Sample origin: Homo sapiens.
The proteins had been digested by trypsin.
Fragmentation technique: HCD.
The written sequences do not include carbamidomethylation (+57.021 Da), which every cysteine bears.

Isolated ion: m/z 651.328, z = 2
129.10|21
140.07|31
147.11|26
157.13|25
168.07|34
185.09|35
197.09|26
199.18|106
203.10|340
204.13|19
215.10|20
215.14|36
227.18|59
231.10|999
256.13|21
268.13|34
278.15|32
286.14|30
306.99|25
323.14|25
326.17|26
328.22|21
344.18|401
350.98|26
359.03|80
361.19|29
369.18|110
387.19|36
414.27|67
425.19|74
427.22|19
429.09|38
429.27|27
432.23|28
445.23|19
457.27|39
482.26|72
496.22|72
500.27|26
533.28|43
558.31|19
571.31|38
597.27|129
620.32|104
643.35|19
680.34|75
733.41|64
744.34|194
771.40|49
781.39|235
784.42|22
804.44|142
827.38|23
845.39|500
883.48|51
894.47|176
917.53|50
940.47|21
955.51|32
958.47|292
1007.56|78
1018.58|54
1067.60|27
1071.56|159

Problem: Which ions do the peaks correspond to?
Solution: 129.10 = y1-H2O+, 147.11 = y1+, 199.18 = int II-CO, 203.10 = a2+, 215.14 = int IT, 227.18 = int II, 231.10 = b2+, 278.15 = y2+, 326.17 = b3-H2O+, 328.22 = int IIT, 344.18 = b3+, 361.19 = y3-CH4SO+, 425.19 = y3+, 429.27 = a4+, 432.23 = y4-CH4SO+, 457.27 = b4+, 496.22 = y4+, 533.28 = y5-CH4SO+, 558.31 = b5+, 597.27 = y5+, 680.34 = y6-CH4SO+, 744.34 = y6+, 781.39 = y7-CH4SO+, 827.38 = y7-H2O+, 845.39 = y7+, 894.47 = y8-CH4SO+, 940.47 = y8-H2O+, 958.47 = y8+, 1007.56 = y9-CH4SO+, 1071.56 = y9+

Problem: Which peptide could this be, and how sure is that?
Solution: TEIITFTAM[+15.9949]MK
Probability: 0.90
Alternative assignments: TEIITFTAMM[+15.9949]K [0.05]

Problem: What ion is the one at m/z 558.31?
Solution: m/z 558.31 is b5+: the first 5 residues (TEIIT), charge 1+.

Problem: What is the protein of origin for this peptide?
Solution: E3 ubiquitin-protein ligase UBR4 (UBR4, Q5T4S7), residues 146 to 156.

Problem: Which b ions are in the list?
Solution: b2, b3, b4 and b5.